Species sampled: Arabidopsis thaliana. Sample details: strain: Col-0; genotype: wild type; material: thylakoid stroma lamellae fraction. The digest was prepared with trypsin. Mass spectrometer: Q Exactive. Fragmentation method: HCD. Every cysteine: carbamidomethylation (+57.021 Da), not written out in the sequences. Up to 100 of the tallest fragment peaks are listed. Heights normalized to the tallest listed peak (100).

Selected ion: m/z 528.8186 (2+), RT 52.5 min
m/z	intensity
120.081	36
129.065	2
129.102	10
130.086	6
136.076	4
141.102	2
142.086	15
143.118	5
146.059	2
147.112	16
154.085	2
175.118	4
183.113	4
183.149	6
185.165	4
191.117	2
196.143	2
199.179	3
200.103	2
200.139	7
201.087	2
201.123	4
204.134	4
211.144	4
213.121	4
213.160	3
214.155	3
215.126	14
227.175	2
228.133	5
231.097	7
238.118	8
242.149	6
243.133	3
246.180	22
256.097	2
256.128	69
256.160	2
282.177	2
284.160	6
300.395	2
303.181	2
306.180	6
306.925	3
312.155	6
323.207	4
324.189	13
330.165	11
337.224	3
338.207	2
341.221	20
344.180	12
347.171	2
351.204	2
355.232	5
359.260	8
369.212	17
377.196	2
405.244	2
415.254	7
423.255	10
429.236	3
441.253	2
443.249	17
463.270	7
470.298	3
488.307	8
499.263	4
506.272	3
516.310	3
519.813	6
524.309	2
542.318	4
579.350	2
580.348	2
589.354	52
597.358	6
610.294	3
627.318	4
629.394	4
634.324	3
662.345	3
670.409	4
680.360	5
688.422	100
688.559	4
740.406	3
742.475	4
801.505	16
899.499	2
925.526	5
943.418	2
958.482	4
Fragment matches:
y1-H2O+	129.10
y1-NH3+	130.09
b1+	142.09
y1+	147.11
internal VT-H2O	183.11
internal IV-CO	185.17
internal VT	201.12
internal IV	213.16
a2+	228.13
internal TE	231.10
b2-H2O+	238.12
internal EI	243.13
y2+	246.18
b2+	256.13
internal VTE-H2O	312.16
internal VTE	330.17
a3+	341.22
internal TEI	344.18
b3-H2O+	351.20
y3+	359.26
b3+	369.21
internal IVTE	443.25
y4-H2O+	470.30
y4+	488.31
p-H2O++	519.81
y5+	589.35
y6-H2O+	670.41
b6-H2O+	680.36
y6+	688.42
y7+	801.51
Sequence: (fo)-INIVTEIVK, probability 85%
Molecular formula: C48H85N11O15 | Precursor mass error: -0.0 ppm | Intensity explained: 63% | Bonds covered: 8 of 8 | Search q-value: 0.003 | From protein: ATP synthase subunit delta, chloroplastic (ATPD, Q9SSS9) | Measured neutral mass: 1055.623 Da | Residues the ladder does not order: none